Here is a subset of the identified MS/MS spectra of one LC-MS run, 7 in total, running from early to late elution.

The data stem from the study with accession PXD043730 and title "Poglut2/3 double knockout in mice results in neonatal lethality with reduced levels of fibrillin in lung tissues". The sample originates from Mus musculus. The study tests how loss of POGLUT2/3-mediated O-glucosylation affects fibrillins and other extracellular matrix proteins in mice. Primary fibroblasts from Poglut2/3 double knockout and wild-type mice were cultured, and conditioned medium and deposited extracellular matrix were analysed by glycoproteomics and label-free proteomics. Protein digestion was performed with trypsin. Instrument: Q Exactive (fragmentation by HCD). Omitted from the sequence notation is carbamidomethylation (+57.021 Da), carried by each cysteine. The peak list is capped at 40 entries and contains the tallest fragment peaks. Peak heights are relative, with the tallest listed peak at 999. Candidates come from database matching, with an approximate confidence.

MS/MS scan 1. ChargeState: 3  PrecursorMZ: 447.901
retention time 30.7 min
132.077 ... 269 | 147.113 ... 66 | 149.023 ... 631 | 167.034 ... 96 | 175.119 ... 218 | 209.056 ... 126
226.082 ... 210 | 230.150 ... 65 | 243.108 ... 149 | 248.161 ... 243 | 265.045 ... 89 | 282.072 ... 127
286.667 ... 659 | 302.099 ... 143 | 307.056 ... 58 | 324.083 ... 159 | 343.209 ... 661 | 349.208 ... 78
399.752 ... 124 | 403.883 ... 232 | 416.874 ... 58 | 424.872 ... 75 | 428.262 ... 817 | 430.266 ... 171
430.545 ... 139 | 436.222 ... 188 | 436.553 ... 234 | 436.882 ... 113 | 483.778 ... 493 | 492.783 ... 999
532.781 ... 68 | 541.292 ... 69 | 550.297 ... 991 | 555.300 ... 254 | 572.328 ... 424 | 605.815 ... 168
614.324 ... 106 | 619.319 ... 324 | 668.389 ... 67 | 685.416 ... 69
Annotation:
- y1 +R, 175.119
- y5, 572.328
- y5++, 286.667
- y6 +L, 685.416
- y6++, 343.209
- y7++ +I, 399.752
- y8++ +G, 428.262
- y9++ +E, 492.783
- y10++ +D, 550.297
- y11++ +Q, 614.324
- b2 +NQ, 243.108
- y5-NH3, 555.300
- y6-NH3, 668.389
- y9-H2O++, 483.778
- y10-H2O++, 541.292
- y11-NH3++, 605.815
- b2-NH3, 226.082
- internal-DEG, 302.099
Plausible peptides: {"NQDEGILPSGRR": 0.99}
Modified residues: none | Bond coverage: 8 of 11 | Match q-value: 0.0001

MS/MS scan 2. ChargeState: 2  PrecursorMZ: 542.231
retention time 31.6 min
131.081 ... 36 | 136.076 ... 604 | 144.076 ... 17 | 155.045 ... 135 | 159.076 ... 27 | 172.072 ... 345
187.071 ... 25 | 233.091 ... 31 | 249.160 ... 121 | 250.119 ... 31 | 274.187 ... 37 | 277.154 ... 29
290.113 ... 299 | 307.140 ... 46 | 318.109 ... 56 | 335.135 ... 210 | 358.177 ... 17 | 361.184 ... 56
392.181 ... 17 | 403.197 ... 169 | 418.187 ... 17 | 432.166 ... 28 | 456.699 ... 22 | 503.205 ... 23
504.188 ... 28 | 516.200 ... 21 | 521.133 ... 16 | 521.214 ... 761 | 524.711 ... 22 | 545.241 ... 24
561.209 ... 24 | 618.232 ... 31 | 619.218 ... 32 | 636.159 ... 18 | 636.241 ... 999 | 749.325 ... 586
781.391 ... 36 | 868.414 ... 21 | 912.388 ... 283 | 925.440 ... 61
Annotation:
- y3 +REG, 361.184
- y4 +C, 521.214
- y5 +D, 636.241
- y6 +L, 749.325
- y7 +Y, 912.388
- y7++, 456.699
- b2 +GN, 172.072
- b3 +Y, 335.135
- y2-H2O, 187.071
- y4-H2O, 503.205
- y4-NH3, 504.188
- y5-H2O, 618.232
- y5-NH3, 619.218
- b2-NH3, 155.045
- b3-NH3, 318.109
- b5-H2O, 545.241
- a2, 144.076
- a3, 307.140
- internal-YL-CO, 249.160
- internal-YL, 277.154
- internal-YLD, 392.181
- internal-DCR, 432.166
- internal-DCRE, 561.209
- imm. Y, 136.076
Plausible peptides: {"GNYLDCREG": 0.99}
Modified residues: only the fixed ones | Bond coverage: 5 of 8 | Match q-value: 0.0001

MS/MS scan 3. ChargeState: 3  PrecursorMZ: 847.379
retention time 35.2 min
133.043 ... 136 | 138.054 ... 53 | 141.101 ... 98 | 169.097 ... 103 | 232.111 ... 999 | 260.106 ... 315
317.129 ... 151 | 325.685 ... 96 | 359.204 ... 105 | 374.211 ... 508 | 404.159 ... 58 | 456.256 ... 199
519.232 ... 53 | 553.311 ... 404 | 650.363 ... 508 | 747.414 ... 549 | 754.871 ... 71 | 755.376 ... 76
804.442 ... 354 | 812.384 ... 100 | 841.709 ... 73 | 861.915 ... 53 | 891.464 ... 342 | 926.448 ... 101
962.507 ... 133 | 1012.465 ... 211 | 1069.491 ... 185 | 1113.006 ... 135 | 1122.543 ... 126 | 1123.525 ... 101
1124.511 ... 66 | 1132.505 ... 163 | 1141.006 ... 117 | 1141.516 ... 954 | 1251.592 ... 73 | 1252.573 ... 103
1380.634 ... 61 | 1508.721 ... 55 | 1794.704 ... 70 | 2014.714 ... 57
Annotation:
- y3 +PSR, 359.204
- y4 +P, 456.256
- y5 +P, 553.311
- y6 +P, 650.363
- y6++, 325.685
- y7 +P, 747.414
- y7++, 374.211
- y8 +G, 804.442
- y9 +S, 891.464
- y10 +A, 962.507
- y11 +C, 1122.543
- y12 +E, 1251.592
- y22++, 1141.006
- b2 +CV, 260.106
- b3 +G, 317.129
- b4 +S, 404.159
- y22-NH3++, 1132.505
- a1, 133.043
- a2, 232.111
- precursor-NH3+++, 841.709
Plausible peptides: {"CVGSNGDEVDKQECASGPPPPPSR": 0.99}
Modified residues: only the fixed ones | Bond coverage: 13 of 23 | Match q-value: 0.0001

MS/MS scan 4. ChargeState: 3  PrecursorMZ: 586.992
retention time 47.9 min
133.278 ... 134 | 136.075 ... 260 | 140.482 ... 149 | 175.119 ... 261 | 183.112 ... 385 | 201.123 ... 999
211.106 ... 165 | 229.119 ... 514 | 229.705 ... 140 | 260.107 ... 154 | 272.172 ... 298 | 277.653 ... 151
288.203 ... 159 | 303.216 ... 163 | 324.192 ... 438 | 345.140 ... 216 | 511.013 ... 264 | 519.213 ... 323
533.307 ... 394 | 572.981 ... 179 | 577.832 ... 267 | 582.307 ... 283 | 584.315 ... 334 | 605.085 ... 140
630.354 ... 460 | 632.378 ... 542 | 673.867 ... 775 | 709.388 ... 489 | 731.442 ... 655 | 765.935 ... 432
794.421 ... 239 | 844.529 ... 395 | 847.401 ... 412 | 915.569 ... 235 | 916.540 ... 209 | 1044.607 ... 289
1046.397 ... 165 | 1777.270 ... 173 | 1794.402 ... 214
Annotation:
- y2 +RK, 303.216
- y4 +TE, 533.307
- y5 +V, 632.378
- y6 +V, 731.442
- y7 +L, 844.529
- y8 +A, 915.569
- y9 +E, 1044.607
- y11++ +SQ, 630.354
- y12++ +S, 673.867
- y13++ +A, 709.388
- y14++ +L, 765.935
- b2 +EV, 229.119
- y10-H2O++, 577.832
- b2-H2O, 211.106
- b3-H2O, 324.192
- a2, 201.123
- internal-SQE, 345.140
Plausible peptides: {"EVLASSQEALVVTERK": 0.99}
Modified residues: none | Bond coverage: 11 of 15 | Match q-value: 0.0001

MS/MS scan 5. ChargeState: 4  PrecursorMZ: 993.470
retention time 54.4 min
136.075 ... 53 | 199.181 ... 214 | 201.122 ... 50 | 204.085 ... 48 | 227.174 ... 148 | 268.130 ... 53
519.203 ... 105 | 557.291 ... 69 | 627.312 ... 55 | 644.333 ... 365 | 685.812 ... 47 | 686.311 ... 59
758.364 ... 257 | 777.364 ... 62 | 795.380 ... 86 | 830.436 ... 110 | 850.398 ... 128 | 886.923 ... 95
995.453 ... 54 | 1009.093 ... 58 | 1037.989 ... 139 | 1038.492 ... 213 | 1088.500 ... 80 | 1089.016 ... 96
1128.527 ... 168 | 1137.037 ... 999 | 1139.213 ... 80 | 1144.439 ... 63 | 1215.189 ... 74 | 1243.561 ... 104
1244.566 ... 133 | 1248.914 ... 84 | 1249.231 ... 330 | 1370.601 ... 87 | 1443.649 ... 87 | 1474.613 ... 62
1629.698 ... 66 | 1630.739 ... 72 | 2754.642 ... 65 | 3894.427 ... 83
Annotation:
- y6, 644.333
- y8 +SV, 830.436
- y16++, 886.923
- y19++ +SSQ, 1037.989
- y20++ +T, 1088.500
- y21++ +P, 1137.037
- y21+++, 758.364
- y23++ +SQ, 1244.566
- y33+++, 1248.914
- b2 +IL, 227.174
- b5 +SNE, 557.291
- b11, 1370.601
- b11++, 685.812
- b20++, 1128.527
- y2-NH3, 201.122
- y6-NH3, 627.312
- b13-NH3++, 777.364
- a2, 199.181
- imm. Y, 136.075
- b11++ iso1, 686.311
- y19++ iso1, 1038.492
Plausible peptides: {"ILSNEYEDKYDLSQPTSSQGEEERQVDSVPSQNAK": 0.90}
Modified residues: none | Bond coverage: 11 of 34 | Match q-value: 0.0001

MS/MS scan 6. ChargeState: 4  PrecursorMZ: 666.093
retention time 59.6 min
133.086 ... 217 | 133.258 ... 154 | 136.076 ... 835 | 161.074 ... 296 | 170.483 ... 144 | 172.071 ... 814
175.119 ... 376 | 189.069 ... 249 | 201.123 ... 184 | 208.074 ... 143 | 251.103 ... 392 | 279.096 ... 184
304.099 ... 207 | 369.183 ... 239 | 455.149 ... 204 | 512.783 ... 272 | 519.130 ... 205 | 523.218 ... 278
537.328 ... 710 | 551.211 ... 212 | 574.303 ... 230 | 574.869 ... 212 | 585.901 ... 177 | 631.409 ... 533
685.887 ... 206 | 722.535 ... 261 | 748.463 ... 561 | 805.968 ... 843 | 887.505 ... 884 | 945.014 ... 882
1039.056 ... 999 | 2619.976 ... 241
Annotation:
- y1 +R, 175.119
- y4 +PHK, 537.328
- y9++, 574.869
- y10++ +L, 631.409
- y12++ +YA, 748.463
- y13++ +D, 805.968
- y14++ +Y, 887.505
- y15++ +D, 945.014
- y17++ +GM, 1039.056
- b2 +GN, 172.071
- b5-NH3, 455.149
- internal-GM-CO, 161.074
- internal-GM, 189.069
- internal-DY-CO, 251.103
- internal-DY, 279.096
- internal-GMD, 304.099
- imm. Y, 136.076
Plausible peptides: {"GNANDIGMDYDYALLELKKPHKR": 0.90}
Modified residues: none | Bond coverage: 10 of 22 | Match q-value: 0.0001

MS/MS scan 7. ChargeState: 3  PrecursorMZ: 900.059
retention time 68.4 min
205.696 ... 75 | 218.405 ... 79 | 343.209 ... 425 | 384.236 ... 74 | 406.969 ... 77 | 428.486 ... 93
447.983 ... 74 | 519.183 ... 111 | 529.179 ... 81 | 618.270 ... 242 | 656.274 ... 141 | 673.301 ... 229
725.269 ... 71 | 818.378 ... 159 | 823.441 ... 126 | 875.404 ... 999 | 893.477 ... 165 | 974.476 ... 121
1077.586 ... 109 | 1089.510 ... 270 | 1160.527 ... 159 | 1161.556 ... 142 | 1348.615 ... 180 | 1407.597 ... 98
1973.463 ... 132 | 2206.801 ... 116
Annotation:
- y3 +PAR, 343.209
- y5 +CD, 618.270
- y7 +TV, 818.378
- y8 +G, 875.404
- y9 +V, 974.476
- y10 +D, 1089.510
- y11 +A, 1160.527
- y13 +GM, 1348.615
- b6, 673.301
- b13, 1407.597
- b6-NH3, 656.274
Plausible peptides: {"QDLCGVSTCDTLGMADVGTVCDPAR": 0.90}
Modified residues: only the fixed ones | Bond coverage: 10 of 24 | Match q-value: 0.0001